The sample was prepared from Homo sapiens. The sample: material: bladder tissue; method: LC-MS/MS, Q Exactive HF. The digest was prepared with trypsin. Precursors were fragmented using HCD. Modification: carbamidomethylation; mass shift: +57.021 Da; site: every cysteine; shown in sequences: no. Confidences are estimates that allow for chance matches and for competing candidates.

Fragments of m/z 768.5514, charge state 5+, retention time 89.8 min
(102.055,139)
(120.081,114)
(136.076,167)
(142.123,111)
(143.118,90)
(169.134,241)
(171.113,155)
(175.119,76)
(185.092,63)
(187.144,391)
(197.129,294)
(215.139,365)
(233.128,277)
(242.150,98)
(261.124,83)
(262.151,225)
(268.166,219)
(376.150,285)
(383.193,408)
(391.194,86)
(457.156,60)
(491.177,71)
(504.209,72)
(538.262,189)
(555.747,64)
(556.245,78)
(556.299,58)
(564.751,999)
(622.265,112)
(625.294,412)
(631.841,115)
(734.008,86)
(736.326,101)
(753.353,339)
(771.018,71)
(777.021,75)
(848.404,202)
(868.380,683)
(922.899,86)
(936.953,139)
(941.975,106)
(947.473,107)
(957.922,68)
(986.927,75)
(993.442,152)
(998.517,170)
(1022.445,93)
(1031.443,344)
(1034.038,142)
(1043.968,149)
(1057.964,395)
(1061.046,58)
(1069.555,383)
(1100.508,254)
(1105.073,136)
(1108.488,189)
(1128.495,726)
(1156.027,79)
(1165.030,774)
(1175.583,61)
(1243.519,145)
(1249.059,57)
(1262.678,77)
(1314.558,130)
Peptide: ITAAQALAHAYFAQYHDPDDEPVADPYDQSFESR, 0.90
Formula: C171H240N44O58; Theoretical neutral mass: 3837.7183 Da; Intensity explained: 71%; Cleavages seen: 15 of 33; Protein: Mitogen-activated protein kinase 14 (MAPK14, Q16539); Residues: 297-330; Neutral mass: 3837.721 Da; Residues the ladder does not order: I1-T2, A3-D17, P18-D20, P22-V23
Marked peaks:
564.75,y9++
1165.03,b21++
1128.50,y9+
868.38,y7+
625.29,y5+
383.19,int(PVAD)
187.14,a2+
215.14,b2+
1031.44,y8+
753.35,y6+
197.13,b2-H2O+
376.15,int(DPY)
1100.51,b20++
262.15,y2+
268.17,b3-H2O+
538.26,y4+
136.08,Imm-Y
171.11,int(VA)
1243.52,y10+
102.06,Imm-E
936.95,b17++
1314.56,y11+
120.08,Imm-F
622.27,y10++
736.33,y6-NH3+
143.12,int(VA-CO)
734.01,b20+++
391.19,y3+
261.12,y4-NH3++
1156.03,b21-H2O++
556.25,y9-H2O++ iso1
175.12,y1+
777.02,b21+++
504.21,int(PYDQ)
491.18,int(DPYD)
555.75,y9-H2O++
457.16,int(PDDE)